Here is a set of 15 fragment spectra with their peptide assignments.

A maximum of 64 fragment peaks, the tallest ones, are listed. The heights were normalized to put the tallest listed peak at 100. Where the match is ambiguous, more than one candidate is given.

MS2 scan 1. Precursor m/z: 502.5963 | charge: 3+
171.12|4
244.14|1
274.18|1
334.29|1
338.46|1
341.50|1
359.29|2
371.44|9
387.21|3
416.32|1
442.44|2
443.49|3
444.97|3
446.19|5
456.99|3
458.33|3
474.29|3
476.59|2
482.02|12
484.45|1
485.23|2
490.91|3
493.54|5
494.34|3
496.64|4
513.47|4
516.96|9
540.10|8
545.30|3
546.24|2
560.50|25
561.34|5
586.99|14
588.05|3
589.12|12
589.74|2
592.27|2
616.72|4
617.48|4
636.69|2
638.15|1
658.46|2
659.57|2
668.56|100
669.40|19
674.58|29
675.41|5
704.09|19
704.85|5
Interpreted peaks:
- 443.49: y7 2+
- 516.96: y8 2+
- 560.50: y9 2+
- 674.58: y11 2+
- 387.21: b4
- 474.29: b5
- 589.12: b11-H2O 2+
Call: GTDISFPIYSIHR
Probability: 0.99
Next best: none close
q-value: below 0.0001
Order not shown by the fragments: G1-T2, D3-I4, P7-R13

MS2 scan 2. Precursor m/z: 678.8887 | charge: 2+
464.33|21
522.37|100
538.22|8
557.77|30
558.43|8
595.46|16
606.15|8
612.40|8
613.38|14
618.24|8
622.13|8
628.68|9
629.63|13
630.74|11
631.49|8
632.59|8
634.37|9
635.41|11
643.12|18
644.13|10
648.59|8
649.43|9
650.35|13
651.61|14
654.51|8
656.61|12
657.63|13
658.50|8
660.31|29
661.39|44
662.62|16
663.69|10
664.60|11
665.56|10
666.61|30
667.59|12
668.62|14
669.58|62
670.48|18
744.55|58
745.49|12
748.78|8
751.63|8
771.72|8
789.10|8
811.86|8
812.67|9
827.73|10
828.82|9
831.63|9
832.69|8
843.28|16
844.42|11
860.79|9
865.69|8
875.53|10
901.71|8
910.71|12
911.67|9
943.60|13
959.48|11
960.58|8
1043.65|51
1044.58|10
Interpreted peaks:
- 744.55: y6
- 875.53: y7
- 1043.65: y9
- 522.37: y9 2+
- 557.77: y10 2+
- 613.38: b6
- 464.33: b5-H2O
- 669.58: parent-H2O 2+
- 745.49: y6 isotope
- 1044.58: y9 isotope
Call: ELAPAMPVIFIR
Probability: 0.90
Next best: none close
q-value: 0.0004
Order not shown by the fragments: E1-L2, P4-A5, P7-R12

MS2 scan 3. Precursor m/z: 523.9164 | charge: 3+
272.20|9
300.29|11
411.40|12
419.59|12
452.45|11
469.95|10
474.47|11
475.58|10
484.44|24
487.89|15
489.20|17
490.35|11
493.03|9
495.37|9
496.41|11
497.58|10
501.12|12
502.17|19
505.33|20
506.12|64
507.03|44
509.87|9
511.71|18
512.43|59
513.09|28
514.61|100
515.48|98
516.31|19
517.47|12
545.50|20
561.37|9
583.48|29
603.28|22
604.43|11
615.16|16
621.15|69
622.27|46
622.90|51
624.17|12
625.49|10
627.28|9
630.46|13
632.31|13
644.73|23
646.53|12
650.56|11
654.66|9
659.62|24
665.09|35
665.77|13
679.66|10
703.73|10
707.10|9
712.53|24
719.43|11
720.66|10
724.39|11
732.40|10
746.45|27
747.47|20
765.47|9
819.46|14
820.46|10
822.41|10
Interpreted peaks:
- 489.20: y4
- 603.28: y5
- 732.40: y6
- 505.33: y8 2+
- 561.37: b4
- 724.39: b5
- 484.44: b7 2+
- 712.53: b11 2+
- 604.43: y5 isotope
Call: YHIFYNENNLDK
Probability: 0.90
Next best: none close
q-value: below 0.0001
Order not shown by the fragments: Y1-F4, N9-D11

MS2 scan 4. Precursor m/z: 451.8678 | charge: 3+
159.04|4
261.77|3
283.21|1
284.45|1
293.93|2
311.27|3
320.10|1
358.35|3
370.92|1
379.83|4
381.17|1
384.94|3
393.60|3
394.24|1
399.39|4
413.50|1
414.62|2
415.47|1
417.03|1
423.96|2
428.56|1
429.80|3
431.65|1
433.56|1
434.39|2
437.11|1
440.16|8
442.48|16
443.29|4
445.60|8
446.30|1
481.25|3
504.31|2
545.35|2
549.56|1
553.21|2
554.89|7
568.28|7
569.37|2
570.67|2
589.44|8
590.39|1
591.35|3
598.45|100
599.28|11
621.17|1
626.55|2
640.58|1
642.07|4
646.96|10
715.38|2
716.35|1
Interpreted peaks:
- 568.28: y5
- 715.38: y6
- 358.35: y6 2+
- 598.45: y10 2+
- 159.04: b2
- 589.44: y10-H2O 2+
- 569.37: y5 isotope
Call: ASPHDMFSNYGK
Probability: 0.99
Next best: none close
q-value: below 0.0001
Order not shown by the fragments: A1-S2, P3-M6, S8-K12

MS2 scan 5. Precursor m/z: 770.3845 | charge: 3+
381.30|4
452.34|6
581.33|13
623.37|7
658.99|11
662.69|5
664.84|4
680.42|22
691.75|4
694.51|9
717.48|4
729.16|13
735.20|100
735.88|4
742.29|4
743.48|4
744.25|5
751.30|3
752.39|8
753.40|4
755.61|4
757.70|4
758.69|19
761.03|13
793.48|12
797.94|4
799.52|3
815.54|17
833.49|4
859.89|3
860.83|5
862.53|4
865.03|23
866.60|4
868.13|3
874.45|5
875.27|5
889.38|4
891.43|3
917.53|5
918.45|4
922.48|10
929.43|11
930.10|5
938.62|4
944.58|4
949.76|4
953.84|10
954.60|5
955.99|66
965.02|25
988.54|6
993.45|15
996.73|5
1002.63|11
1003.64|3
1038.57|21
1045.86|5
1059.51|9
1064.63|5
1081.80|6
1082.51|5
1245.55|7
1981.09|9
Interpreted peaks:
- 381.30: y3
- 452.34: y4
- 581.33: y5
- 680.42: y6
- 793.48: y7
- 922.48: y8
- 993.45: y9
- 1064.63: y10
- 953.84: y17 2+
- 1002.63: y18 2+
- 889.38: b8
- 988.54: b9
- 1059.51: b10
- 1245.55: b11
- 623.37: b11 2+
- 658.99: b12 2+
- 694.51: b13 2+
- 758.69: b14 2+
- 815.54: b15 2+
- 865.03: b16 2+
- 929.43: b17 2+
- 965.02: b18 2+
- 1038.57: b19 2+
- 744.25: b7-NH3
- 955.99: b18-H2O 2+
Call: AFSPTQEQVAWAAELVEAFSK
Probability: 0.99
Next best: none close
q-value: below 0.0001
Order not shown by the fragments: A1-S3, T5-Q8, S20-K21

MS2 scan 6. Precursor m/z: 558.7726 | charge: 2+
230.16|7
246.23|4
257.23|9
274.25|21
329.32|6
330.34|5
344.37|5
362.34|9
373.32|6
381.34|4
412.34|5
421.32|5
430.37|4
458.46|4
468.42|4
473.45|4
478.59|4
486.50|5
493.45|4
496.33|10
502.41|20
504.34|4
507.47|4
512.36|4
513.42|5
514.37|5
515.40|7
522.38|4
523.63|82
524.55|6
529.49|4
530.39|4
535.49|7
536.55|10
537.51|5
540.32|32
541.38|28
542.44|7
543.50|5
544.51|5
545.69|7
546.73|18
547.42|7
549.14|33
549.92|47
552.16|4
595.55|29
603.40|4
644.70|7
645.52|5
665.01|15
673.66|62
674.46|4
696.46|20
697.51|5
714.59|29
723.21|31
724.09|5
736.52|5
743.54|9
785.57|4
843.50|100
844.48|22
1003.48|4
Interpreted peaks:
- 381.34: y3
- 496.33: y4
- 595.55: y5
- 696.46: y6
- 843.50: y7
- 1003.48: y8
- 502.41: y8 2+
- 274.25: b2
- 421.32: b3
- 522.38: b4
- 736.52: b6
- 257.23: b2-NH3
- 504.34: b4-H2O
- 603.40: b5-H2O
- 246.23: a2
- 549.92: parent-H2O 2+
- 697.51: y6 isotope
- 844.48: y7 isotope
Call: LC[Carbamidomethyl]FTVDSFK
Probability: 0.99
Next best: none close
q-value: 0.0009
Order not shown by the fragments: S7-K9

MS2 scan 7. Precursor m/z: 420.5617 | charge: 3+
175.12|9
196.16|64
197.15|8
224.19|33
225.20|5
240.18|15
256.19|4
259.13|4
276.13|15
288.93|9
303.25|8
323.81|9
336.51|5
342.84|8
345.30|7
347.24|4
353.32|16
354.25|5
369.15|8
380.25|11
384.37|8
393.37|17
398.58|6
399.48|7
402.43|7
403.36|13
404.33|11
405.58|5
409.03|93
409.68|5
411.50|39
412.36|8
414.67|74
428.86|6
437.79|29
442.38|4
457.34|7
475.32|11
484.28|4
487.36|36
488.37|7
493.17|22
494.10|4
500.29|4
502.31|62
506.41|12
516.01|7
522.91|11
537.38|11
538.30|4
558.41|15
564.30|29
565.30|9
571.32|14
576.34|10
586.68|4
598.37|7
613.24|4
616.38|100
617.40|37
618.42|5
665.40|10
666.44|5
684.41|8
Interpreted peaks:
- 175.12: y1
- 276.13: y2
- 475.32: y4
- 576.34: y5
- 288.93: y5 2+
- 345.30: y6 2+
- 442.38: b4
- 571.32: b5
- 684.41: b6
- 342.84: b6 2+
- 393.37: b7 2+
- 428.86: b8 2+
- 493.17: b9 2+
- 196.16: b2-H2O
- 384.37: b7-H2O 2+
- 414.67: parent-H2O 3+
Call: RGDIELTAQTR
Probability: 0.99
Next best: none close
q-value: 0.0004
Taxon: Magallana gigas
Order not shown by the fragments: R1-I4

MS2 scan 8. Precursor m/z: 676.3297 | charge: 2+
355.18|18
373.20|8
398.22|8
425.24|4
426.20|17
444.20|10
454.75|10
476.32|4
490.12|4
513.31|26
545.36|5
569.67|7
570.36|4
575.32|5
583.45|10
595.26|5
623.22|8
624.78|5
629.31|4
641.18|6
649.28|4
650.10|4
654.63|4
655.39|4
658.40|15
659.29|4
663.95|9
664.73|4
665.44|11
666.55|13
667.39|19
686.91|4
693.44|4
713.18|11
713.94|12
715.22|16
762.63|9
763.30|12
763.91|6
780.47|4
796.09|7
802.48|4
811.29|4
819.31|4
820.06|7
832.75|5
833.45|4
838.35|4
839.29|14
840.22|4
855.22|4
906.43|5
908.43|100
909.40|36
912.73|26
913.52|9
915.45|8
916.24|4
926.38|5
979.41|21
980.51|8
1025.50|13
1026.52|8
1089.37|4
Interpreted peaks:
- 476.32: y4
- 623.22: y5
- 811.29: y7
- 908.43: y8
- 454.75: y8 2+
- 979.41: y9
- 583.45: y10 2+
- 373.20: b3
- 444.20: b4
- 355.18: b3-H2O
- 426.20: b4-H2O
- 513.31: a5
- 667.39: parent-H2O 2+
- 909.40: y8 isotope
- 980.51: y9 isotope
Call: EGWAPSTFIESK
Probability: 0.99
Next best: none close
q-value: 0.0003
Order not shown by the fragments: E1-G2, S6-T7, I9-K12

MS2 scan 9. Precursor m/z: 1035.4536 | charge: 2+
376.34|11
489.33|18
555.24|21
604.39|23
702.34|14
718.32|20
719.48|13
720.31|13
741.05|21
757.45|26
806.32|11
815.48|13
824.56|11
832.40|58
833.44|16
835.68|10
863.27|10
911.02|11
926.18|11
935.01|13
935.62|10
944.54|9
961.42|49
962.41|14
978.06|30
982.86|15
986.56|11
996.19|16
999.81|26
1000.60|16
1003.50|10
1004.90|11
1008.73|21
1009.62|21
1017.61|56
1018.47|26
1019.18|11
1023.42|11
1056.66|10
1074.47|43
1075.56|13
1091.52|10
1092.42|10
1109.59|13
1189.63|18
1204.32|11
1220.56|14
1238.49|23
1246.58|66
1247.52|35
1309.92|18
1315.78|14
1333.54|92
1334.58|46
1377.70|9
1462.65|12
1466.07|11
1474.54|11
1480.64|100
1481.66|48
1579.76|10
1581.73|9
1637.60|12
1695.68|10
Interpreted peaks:
- 489.33: y5
- 604.39: y6
- 718.32: y7
- 832.40: y8
- 961.42: y9
- 1074.47: y10
- 1189.63: y11
- 1246.58: y12
- 1333.54: y13
- 1480.64: y14
- 741.05: y14 2+
- 1579.76: y15
- 935.01: y18 2+
- 1109.59: b11
- 1238.49: b12
- 1581.73: b15
- 1462.65: y14-H2O
- 806.32: b8-H2O
- 863.27: b9-H2O
- 1091.52: b11-H2O
- 1092.42: b11-NH3
- 1220.56: b12-H2O
- 833.44: y8 isotope
- 962.41: y9 isotope
- 1075.56: y10 isotope
- 1247.52: y12 isotope
- 1334.58: y13 isotope
- 1481.66: y14 isotope
Call: SNSDSVFSGDLENNDLGGSR
Probability: 0.99
Next best: none close
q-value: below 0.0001
Order not shown by the fragments: S1-N2, S3-S5, L16-R20

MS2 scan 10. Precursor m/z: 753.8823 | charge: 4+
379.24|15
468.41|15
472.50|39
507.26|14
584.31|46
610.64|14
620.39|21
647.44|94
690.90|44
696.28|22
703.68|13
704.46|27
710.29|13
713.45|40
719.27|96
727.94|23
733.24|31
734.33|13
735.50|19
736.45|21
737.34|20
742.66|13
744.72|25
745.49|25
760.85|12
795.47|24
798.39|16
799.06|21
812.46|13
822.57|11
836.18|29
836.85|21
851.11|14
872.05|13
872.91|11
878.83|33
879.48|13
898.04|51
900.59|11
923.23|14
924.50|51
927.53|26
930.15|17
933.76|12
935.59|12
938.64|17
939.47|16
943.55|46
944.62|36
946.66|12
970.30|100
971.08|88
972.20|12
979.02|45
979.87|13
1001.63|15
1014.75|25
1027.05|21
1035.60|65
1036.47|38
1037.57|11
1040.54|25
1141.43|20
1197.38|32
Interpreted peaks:
- 379.24: y3
- 507.26: y4
- 620.39: y5
- 733.24: y6
- 943.55: y8
- 472.50: y8 2+
- 836.85: y14 2+
- 900.59: y15 2+
- 696.28: b6
- 727.94: b12 2+
- 979.02: b16 2+
- 1035.60: b17 2+
- 1197.38: b20 2+
- 734.33: y6 isotope
Call: TSEHQLTQQC[Carbamidomethyl]QIMNEQLPLLIQGFR
Probability: 0.90
Next best: none close
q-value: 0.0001
Order not shown by the fragments: T1-L6, T7-C10, M13-Q16, P18-L19, G23-R25

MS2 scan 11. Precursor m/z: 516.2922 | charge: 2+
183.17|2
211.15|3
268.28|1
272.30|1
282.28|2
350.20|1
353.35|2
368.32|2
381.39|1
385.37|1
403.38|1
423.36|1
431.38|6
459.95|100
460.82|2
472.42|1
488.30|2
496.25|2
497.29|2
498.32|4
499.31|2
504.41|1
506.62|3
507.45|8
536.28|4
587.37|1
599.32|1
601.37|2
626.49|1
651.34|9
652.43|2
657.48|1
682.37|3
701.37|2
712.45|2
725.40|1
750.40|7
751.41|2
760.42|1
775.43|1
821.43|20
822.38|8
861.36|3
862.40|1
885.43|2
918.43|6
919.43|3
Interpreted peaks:
- 536.28: y4
- 651.34: y5
- 750.40: y6
- 821.43: y7
- 918.43: y8
- 459.95: y8 2+
- 211.15: b2
- 496.25: b5
- 183.17: a2
- 507.45: parent-H2O 2+
- 652.43: y5 isotope
- 751.41: y6 isotope
- 822.38: y7 isotope
- 919.43: y8 isotope
Call: LPAVDLFEK
Probability: 0.99
Next best: none close
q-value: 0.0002
Taxon: Magallana gigas
Order not shown by the fragments: L6-K9

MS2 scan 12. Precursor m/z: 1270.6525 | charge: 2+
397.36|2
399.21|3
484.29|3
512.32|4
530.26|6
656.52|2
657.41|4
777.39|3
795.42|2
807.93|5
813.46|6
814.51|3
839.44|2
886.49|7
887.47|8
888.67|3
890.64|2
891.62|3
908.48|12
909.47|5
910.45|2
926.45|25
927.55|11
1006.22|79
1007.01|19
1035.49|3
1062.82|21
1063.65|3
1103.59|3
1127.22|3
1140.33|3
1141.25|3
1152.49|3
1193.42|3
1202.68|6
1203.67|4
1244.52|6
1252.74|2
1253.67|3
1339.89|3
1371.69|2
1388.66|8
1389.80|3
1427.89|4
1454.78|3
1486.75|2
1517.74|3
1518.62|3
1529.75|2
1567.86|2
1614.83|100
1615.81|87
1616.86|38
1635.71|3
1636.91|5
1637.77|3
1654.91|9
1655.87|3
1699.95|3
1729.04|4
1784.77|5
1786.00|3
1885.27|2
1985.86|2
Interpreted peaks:
- 656.52: y6
- 1202.68: y10
- 1388.66: y12
- 1517.74: y13
- 1614.83: y14
- 807.93: y14 2+
- 1006.22: y18 2+
- 1062.82: y19 2+
- 1127.22: y20 2+
- 530.26: b5
- 813.46: b8
- 926.45: b9
- 1152.49: b11
- 1371.69: y12-NH3
- 399.21: b4-H2O
- 512.32: b5-H2O
- 795.42: b8-H2O
- 908.48: b9-H2O
- 814.51: b8 isotope
- 927.55: b9 isotope
- 1203.67: y10 isotope
- 1389.80: y12 isotope
- 1518.62: y13 isotope
- 1615.81: y14 isotope
Call: SSIEIPEGIPEGESC[Carbamidomethyl]IWVISLPK
Probability: 0.90
Next best: none close
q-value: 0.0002
Taxon: Magallana gigas
Order not shown by the fragments: S1-I3, P6-G8, G12-E13, S14-W17, V18-K23

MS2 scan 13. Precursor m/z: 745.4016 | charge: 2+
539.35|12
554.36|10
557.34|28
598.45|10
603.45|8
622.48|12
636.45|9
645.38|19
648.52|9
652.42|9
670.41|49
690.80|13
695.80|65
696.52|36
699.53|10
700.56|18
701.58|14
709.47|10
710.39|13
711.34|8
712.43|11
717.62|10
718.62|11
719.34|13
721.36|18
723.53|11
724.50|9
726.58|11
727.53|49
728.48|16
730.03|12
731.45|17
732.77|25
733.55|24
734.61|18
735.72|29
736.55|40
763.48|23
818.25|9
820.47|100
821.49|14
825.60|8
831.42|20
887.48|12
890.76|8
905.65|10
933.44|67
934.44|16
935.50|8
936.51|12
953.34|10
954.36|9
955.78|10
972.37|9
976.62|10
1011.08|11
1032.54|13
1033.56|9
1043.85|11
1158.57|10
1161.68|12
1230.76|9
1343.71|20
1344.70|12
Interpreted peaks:
- 603.45: y5
- 763.48: y6
- 820.47: y7
- 933.44: y8
- 1032.54: y9
- 1161.68: y10
- 645.38: y11 2+
- 557.34: b5
- 670.41: b6
- 727.53: b7
- 887.48: b8
- 1343.71: b12
- 539.35: b5-H2O
- 652.42: b6-H2O
- 709.47: b7-H2O
- 710.39: b7-NH3
- 736.55: parent-H2O 2+
- 728.48: b7 isotope
- 821.49: y7 isotope
- 934.44: y8 isotope
- 1033.56: y9 isotope
- 1344.70: b12 isotope
Call: SLQEVIGC[Carbamidomethyl]TELLK
Probability: 0.99
Next best: none close
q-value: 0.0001
Order not shown by the fragments: S1-L2, T9-L12

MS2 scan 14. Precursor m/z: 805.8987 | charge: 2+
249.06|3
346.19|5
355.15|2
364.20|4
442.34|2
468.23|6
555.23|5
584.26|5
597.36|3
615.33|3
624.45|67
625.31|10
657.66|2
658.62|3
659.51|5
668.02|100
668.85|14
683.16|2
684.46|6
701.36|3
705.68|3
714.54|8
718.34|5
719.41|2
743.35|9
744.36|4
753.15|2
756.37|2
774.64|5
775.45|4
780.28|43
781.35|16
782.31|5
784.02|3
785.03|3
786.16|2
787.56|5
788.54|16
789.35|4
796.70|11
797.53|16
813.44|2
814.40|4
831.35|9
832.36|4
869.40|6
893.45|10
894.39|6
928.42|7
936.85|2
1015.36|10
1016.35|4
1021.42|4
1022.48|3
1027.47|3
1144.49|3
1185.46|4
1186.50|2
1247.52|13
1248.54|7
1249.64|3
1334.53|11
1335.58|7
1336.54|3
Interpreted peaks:
- 584.26: y5
- 683.16: y6
- 780.28: y7
- 893.45: y8
- 1021.42: y9
- 1247.52: y11
- 624.45: y11 2+
- 1334.53: y12
- 668.02: y12 2+
- 364.20: b3
- 718.34: b6
- 831.35: b7
- 928.42: b8
- 1027.47: b9
- 346.19: b3-H2O
- 701.36: b6-NH3
- 813.44: b7-H2O
- 814.40: b7-NH3
- 249.06: a2
- 796.70: parent-H2O 2+
- 719.41: b6 isotope
- 781.35: y7 isotope
- 832.36: b7 isotope
- 894.39: y8 isotope
- 1022.48: y9 isotope
- 1248.54: y11 isotope
- 1335.58: y12 isotope
Call: YISPEQLPVC[Carbamidomethyl]YGGK
Probability: 0.99
Next best: none close
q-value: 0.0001
Order not shown by the fragments: Y1-I2, P4-E5, C10-K14

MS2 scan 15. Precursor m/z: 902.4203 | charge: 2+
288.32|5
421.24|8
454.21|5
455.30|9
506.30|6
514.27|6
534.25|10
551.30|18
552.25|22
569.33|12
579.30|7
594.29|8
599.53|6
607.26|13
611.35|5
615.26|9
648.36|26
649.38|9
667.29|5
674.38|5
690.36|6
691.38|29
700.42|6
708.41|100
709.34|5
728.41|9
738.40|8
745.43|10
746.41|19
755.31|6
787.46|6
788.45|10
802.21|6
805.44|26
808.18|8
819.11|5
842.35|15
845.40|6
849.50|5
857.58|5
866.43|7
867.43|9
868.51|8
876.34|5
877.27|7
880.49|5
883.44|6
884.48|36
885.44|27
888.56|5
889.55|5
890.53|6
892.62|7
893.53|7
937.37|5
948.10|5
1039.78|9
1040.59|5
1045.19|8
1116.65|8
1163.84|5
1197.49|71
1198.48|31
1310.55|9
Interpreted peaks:
- 667.29: y5
- 738.40: y6
- 866.43: y7
- 937.37: y8
- 1197.49: y10
- 1310.55: y11
- 691.38: y12 2+
- 755.31: y14 2+
- 607.26: b6
- 867.43: b8
- 579.30: a6
- 893.53: parent-H2O 2+
- 1198.48: y10 isotope
Call: YMGAALPYAQAGQFC[Carbamidomethyl]R
Probability: 0.99
Next best: none close
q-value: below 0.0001
Order not shown by the fragments: Y1-M2, G3-A4, P7-Y8, G12-R16

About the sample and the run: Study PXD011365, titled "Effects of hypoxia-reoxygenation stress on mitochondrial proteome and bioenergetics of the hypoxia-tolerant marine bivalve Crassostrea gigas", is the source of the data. The analysed material came from Magallana gigas. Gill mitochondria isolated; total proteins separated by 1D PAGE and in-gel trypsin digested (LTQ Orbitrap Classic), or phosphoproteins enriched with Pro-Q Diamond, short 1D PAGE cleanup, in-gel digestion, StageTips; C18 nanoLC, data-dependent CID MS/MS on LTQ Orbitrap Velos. The protease here was trypsin. Expect fragment mass errors of up to 0.5 m/z.